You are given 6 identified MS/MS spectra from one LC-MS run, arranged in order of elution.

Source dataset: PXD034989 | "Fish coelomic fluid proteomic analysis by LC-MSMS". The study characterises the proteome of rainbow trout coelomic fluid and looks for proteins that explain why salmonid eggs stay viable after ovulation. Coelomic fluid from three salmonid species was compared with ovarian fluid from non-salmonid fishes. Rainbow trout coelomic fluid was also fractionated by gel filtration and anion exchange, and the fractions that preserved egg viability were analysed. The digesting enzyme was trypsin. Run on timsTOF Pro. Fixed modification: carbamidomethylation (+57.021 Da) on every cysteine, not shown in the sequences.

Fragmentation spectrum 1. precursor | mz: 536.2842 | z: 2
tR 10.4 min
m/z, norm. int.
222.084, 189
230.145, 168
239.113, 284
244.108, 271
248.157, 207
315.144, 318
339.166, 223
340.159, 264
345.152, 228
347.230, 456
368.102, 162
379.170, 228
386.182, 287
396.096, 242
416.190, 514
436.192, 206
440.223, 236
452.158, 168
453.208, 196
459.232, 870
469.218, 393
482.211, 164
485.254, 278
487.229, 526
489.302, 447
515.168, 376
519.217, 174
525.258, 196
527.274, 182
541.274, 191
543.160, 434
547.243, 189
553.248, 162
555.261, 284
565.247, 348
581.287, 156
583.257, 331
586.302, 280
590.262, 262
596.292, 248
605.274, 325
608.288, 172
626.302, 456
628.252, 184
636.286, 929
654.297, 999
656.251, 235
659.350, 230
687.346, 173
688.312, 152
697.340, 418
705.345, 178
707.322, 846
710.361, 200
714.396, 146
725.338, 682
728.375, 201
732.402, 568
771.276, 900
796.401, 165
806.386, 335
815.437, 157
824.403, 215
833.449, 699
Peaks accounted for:
mz,ion
239.113,b2
248.157,y2
315.144,int GWA
340.159,b3
345.152,int TGW
347.230,y3
379.170,b4-H2O
386.182,int GWAA
416.190,int TGWA
482.211,int HTGW
489.302,y5
527.274,parent-H2O 2+
565.247,b5-H2O
583.257,b5
626.302,a6
636.286,b6-H2O
654.297,b6
697.340,a7
707.322,b7-H2O
714.396,y7-H2O
725.338,b7
732.402,y7
806.386,b8-H2O
815.437,y8-H2O
824.403,b8
833.449,y8
Peptide: THTGWAAVTK
Confidence: secure, 99%
Error: +2.8 ppm

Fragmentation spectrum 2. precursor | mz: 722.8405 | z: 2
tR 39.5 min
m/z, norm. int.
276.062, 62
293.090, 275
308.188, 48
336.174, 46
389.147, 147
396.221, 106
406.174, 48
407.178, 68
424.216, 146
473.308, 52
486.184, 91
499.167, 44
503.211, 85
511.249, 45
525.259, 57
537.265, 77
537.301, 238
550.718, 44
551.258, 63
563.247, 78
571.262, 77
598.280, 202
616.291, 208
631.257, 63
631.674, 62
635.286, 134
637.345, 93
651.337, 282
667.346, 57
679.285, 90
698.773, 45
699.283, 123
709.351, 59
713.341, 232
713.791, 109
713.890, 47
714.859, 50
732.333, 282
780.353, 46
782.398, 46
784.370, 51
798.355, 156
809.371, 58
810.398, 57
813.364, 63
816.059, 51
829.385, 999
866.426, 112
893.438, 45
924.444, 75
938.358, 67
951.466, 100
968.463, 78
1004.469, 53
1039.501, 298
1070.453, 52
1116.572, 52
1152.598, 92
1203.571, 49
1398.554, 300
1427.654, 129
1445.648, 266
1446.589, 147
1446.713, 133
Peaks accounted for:
mz,ion
276.062,y2-NH3
293.090,y2
389.147,y3-NH3
406.174,y3
424.216,int PPGTA
537.301,int PPGTAI
598.280,b6-H2O
616.291,b6
635.286,y6
713.341,b7
732.333,y7
782.398,a8
810.398,b8
829.385,y8
968.463,b10
1039.501,b11
1152.598,b12
Peptide: IQGTDTPPGTAINC
Confidence: probable, 90%
Error: +0.0 ppm

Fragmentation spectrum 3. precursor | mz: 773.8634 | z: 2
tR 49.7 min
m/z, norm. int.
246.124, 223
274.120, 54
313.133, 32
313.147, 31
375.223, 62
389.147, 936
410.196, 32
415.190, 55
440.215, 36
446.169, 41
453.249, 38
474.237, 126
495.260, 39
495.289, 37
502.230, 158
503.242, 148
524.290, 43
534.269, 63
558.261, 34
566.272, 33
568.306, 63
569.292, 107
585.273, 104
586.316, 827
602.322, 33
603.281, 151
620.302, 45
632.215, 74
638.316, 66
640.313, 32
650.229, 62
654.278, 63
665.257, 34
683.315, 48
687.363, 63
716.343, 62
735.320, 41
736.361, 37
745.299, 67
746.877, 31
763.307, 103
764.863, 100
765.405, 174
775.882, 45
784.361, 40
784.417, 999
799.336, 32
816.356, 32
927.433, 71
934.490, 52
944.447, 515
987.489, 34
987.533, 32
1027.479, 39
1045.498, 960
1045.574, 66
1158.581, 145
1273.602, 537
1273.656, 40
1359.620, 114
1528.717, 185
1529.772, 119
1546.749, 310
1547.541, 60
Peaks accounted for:
mz,ion
246.124,a2
274.120,b2
313.147,int TPN
375.223,y3
389.147,b3
440.215,int PNID
474.237,a4
502.230,b4
568.306,y5-H2O
569.292,y5-NH3
585.273,b5-H2O
586.316,y5
603.281,b5
638.316,int PTPNID
687.363,y6
745.299,b6-H2O
763.307,b6
764.863,parent-H2O 2+
784.417,y7
944.447,y8
1027.479,y9-H2O
1045.498,y9
1158.581,y10
1273.602,y11
Peptide: CIDITCPTPNIDK
Confidence: secure, 99%
Error: -2.9 ppm

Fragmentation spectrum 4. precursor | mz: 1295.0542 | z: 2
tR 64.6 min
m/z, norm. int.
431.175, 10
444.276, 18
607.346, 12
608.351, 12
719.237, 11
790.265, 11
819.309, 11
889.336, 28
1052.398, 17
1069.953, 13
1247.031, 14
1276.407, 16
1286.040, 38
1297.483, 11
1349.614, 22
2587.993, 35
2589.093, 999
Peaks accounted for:
mz,ion
444.276,y4
607.346,y5
719.237,b6
889.336,b8
1052.398,b9
1286.040,parent-H2O 2+
1349.614,y11
2589.093,parent
Peptide: GCNEEEVAYTSYYTEADYPVTK
Confidence: probable, 90%
Error: +1.5 ppm

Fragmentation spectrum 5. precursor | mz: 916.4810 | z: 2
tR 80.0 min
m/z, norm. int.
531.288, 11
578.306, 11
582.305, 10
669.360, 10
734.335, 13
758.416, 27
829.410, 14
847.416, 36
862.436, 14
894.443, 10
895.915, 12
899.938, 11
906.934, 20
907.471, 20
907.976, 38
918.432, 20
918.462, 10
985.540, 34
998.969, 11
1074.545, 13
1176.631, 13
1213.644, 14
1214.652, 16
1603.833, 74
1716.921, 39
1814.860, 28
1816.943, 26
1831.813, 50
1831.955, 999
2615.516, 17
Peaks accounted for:
mz,ion
531.288,y5
734.335,b6
758.416,y7
829.410,b15 2+
847.416,b7
907.471,parent-H2O 2+
907.976,parent-NH3 2+
985.540,y9
1074.545,b9
1213.644,y11
1214.652,y11 isotope
1603.833,y14
1716.921,y15
1831.955,parent
Peptide: DLKDFDLNINLEVAGR
Confidence: secure, 99%
Error: -0.1 ppm

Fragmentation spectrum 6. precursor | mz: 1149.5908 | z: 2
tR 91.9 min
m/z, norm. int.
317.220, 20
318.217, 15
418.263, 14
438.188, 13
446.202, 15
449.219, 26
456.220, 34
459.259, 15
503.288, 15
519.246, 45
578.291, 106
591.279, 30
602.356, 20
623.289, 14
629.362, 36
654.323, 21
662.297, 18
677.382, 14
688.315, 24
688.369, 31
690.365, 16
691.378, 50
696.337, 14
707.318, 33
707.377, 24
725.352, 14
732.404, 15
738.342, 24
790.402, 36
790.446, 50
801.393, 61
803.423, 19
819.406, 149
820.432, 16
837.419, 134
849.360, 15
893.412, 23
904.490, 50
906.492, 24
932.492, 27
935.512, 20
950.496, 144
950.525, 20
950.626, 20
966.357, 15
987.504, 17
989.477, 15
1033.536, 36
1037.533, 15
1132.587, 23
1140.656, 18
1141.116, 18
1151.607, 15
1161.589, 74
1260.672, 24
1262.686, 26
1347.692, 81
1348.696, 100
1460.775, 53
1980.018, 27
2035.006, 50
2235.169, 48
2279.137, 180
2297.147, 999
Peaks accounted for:
mz,ion
317.220,y3
418.263,y4
446.202,int LCTA
449.219,b4
578.291,y5
623.289,b6
691.378,y6
790.446,y7
819.406,b8-H2O
837.419,b8
904.490,y8
932.492,b9-H2O
950.496,b9
1033.536,y9
1037.533,b10
1161.589,y10
1260.672,y11
1347.692,y12
1348.696,y12 isotope
1460.775,y13
1980.018,y18
2035.006,b19-NH3
Peptide: VFAMSSTLISVQENVLCTAVK isolated at M+1
Confidence: probable, 90%